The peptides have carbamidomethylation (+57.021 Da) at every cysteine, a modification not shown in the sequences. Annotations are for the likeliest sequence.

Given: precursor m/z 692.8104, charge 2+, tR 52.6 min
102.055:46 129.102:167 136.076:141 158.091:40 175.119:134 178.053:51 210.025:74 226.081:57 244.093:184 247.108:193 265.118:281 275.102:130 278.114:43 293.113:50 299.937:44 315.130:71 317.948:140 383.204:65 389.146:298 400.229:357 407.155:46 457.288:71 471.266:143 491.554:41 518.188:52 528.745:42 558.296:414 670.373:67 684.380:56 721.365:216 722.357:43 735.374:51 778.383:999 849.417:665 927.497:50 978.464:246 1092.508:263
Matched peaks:
175.12,y1 +R
400.23,y3 +PQ
471.27,y4 +A
558.30,y5 +S
721.37,y6 +Y
778.38,y7 +G
849.42,y8 +A
978.46,y9 +E
1092.51,y10 +N
293.11,b2 +EY
407.16,b3 +N
158.09,y1-NH3
383.20,y3-NH3
275.10,b2-H2O
389.15,b3-H2O
518.19,b4-H2O
102.06,a1
265.12,a2
226.08,int NE-H2O
244.09,int NE
278.11,int YN
315.13,int NEA
136.08,Imm-Y
Sequences that fit:
#1 EYNEAGYSAPQR - confident
Modified residues: none; Monoisotopic mass: 1383.6055 Da; Precursor mass error: +0.5 ppm; Explained intensity: 82%; Bonds covered: 9 of 11; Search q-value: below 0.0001; Protein: TIGR02281 family clan AA aspartic protease (PA4048, Q9HWY0); Residues: 80-91; Stretches of unproven order: E1-Y2, P10-Q11

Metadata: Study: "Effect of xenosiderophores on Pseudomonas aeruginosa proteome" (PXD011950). Species sampled: Pseudomonas aeruginosa PAO1. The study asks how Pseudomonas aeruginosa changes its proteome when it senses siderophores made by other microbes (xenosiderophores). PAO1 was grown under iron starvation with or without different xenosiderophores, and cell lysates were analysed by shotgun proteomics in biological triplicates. Proteins were cut into peptides with trypsin. Instrument | Q Exactive.